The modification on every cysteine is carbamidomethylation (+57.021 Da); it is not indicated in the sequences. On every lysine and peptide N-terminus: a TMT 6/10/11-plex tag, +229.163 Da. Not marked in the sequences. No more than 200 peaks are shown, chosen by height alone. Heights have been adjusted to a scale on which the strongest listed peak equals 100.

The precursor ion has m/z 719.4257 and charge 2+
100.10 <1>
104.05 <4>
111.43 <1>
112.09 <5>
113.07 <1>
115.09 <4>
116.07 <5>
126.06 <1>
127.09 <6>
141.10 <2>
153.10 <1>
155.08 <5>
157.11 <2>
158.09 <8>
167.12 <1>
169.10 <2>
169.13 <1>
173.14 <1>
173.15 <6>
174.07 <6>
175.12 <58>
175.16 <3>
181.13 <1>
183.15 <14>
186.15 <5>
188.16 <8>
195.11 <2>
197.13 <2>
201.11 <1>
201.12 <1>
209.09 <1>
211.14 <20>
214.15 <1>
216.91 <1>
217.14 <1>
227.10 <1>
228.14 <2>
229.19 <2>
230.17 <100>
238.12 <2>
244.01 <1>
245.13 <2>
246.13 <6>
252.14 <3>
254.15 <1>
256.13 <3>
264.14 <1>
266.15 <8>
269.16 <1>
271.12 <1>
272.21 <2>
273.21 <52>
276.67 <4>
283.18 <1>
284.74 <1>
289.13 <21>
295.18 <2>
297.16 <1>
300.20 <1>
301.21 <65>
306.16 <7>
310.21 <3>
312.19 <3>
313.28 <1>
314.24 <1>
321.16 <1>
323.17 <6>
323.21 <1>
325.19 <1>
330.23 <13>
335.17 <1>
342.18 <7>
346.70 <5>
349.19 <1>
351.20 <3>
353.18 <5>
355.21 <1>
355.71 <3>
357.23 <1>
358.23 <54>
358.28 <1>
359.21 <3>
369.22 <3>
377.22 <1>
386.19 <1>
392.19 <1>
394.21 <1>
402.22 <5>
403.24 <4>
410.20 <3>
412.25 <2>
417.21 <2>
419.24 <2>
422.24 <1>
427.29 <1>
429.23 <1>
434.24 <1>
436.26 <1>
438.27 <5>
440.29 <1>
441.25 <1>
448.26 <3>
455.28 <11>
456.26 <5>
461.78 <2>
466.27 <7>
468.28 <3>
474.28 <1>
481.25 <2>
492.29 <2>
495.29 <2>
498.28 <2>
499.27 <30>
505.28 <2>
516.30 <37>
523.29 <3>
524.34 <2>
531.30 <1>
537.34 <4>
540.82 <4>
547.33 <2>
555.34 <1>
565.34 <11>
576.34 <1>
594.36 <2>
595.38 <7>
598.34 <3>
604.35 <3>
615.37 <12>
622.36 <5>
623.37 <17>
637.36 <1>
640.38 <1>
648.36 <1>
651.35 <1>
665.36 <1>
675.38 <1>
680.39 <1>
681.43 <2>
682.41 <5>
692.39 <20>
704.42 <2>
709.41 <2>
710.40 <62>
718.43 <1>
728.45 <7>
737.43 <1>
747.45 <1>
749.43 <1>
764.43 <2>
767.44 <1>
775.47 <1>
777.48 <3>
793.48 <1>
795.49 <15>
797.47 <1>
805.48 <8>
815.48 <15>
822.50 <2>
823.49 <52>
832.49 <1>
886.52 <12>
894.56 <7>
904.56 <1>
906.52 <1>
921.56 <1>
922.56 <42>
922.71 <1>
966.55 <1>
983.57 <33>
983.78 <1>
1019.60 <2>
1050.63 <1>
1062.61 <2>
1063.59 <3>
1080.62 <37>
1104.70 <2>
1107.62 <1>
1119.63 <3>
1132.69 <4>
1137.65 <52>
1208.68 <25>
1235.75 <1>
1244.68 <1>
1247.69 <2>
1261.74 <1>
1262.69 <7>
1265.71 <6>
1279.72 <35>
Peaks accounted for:
y1 +R: 175.12
y2 +M: 306.16
y3 +L: 419.24
y4 +P: 516.30
y5 +V: 615.37
y6 +I: 728.45
y7 +S: 815.48
y8 +A: 886.52
y9 +P: 983.57
y9++: 492.29
y10 +P: 1080.62
y10++: 540.82
y11 +G: 1137.65
b1 +A: 301.21
b2 +G: 358.23
b3 +P: 455.28
b5 +PA: 623.37
b6 +S: 710.40
b7 +I: 823.49
b8 +V: 922.56
b10 +PL: 1132.69
y1-H2O: 157.11
y1-NH3: 158.09
y2-NH3: 289.13
y3-NH3: 402.22
y4-H2O: 498.28
y4-NH3: 499.27
y5-NH3: 598.34
y7-H2O: 797.47
y9-NH3: 966.55
y10-H2O: 1062.61
y10-NH3: 1063.59
y11-H2O: 1119.63
b6-H2O: 692.39
b7-H2O: 805.48
a1: 273.21
a2: 330.23
a3: 427.29
a5: 595.38
a6: 682.41
a7: 795.49
a8: 894.56
a10: 1104.70
internal-GP-CO: 127.09
internal-PA-CO: 141.10
internal-GP: 155.08
internal-PP-CO: 167.12
internal-PA: 169.10
internal-VP-CO: 169.13
internal-PL-CO: 183.15
internal-PP: 195.11
internal-VP: 197.13
internal-SI: 201.12
internal-PL: 211.14
internal-LM-CO: 217.14
internal-PAS-H2O: 238.12
internal-LM: 245.13
internal-GPP: 252.14
internal-PAS: 256.13
internal-PPA: 266.15
internal-IVP: 310.21
internal-GPPA: 323.17
internal-PLM: 342.18
internal-PPAS: 353.18
internal-PASI: 369.22
internal-VPLM: 441.25
internal-PPASI: 466.27
internal-PASIV: 468.28
internal-PPASIV: 565.34
immonium M: 104.05
immonium R-NH3: 112.09
cleaved tag: 230.17
Ranking:
- AGPPASIVPLMR, probability 0.99
Molecular formula: C62[13C]4H113N16[15N]O16S
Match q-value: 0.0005
Source protein: Serine/threonine-protein kinase PAK 4 (PAK4, O96013)
Precursor neutral mass: 1436.837 Da
Residues the ladder does not order: none

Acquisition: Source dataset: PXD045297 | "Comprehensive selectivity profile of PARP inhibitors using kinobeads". The sample was prepared from Homo sapiens. Conditions of this sample: material: lysate mix of HEK293, K-562, HepG2 cells and placenta; method: kinobeads pull-down, TMT labelled. Proteolysis was carried out with trypsin.